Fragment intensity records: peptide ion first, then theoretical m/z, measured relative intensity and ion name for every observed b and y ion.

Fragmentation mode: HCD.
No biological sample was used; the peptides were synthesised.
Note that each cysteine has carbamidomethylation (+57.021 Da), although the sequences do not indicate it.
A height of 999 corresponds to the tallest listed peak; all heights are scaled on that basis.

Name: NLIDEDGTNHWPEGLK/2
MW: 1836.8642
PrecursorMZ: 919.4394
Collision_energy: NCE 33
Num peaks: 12
147.113 150 y1
228.134 458 b2
260.197 23 y2
317.218 171 y3
341.218 209 b3
446.261 51 y4
456.245 46 b4
543.314 999 y5
729.393 253 y6
757.336 8 b7
846.387 9 b15++
1521.661 9 b13

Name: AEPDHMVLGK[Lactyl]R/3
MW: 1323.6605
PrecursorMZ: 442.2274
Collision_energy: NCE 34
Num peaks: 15
175.119 416 y1
201.087 374 b2
216.632 11 y3++
273.174 28 y4++
375.235 51 y2
432.257 631 y3
456.758 403 y7++
514.271 104 y8++
545.341 873 y4
562.798 171 y9++
644.409 999 y5
681.266 15 b6
775.449 939 y6
912.508 209 y7
1027.535 108 y8

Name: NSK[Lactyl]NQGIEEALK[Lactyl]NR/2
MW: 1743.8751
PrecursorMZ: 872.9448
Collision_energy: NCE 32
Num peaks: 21
175.119 461 y1
202.082 113 b2
289.162 613 y2
402.198 767 b3
489.278 761 y3
516.241 112 b4
602.362 493 y4
644.300 141 b5
672.349 105 y11++
673.399 511 y5
701.321 122 b6
772.407 8 y12++
802.442 556 y6
815.923 65 y13++
931.484 897 y7
1044.568 418 y8
1101.590 999 y9
1143.528 43 b10
1229.648 319 y10
1343.691 662 y11
1543.807 8 y12

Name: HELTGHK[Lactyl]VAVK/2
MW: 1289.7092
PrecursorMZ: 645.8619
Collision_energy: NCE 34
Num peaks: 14
147.113 646 y1
246.181 188 y2
267.109 999 b2
317.218 190 y3
438.222 675 b7++
487.756 816 b8++
523.275 550 b9++
538.262 203 b5
616.403 184 y5
753.462 228 y6
911.531 283 y8
974.505 260 b8
1024.615 728 y9
1153.658 238 y10

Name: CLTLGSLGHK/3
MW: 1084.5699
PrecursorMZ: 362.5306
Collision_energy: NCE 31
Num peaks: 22
142.589 14 y2++
147.113 181 y1
171.100 94 y3++
227.642 221 y4++
271.158 130 y5++
274.122 329 b2
284.172 148 y2
299.669 187 y6++
341.193 792 y3
356.211 157 y7++
375.170 473 b3
406.735 142 y8++
454.277 473 y4
463.277 24 y9++
470.239 165 b9++
488.254 26 b4
541.309 192 y5
545.275 28 b5
598.331 999 y6
632.307 16 b6
711.415 195 y7
812.462 55 y8

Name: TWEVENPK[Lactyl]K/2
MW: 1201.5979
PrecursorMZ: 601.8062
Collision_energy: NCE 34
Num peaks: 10
147.113 387 y1
288.134 168 b2
347.229 999 y2
417.177 82 b3
444.282 218 y3
558.325 59 y4
687.367 63 y5
786.436 122 y6
856.384 17 b7
915.478 223 y7

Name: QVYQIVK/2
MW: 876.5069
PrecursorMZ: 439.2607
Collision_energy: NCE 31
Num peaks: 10
147.113 999 y1
228.134 158 b2
246.181 566 y2
325.697 169 y5++
359.265 420 y3
391.198 189 b3
487.324 351 y4
650.387 764 y5
731.409 25 b6
749.456 101 y6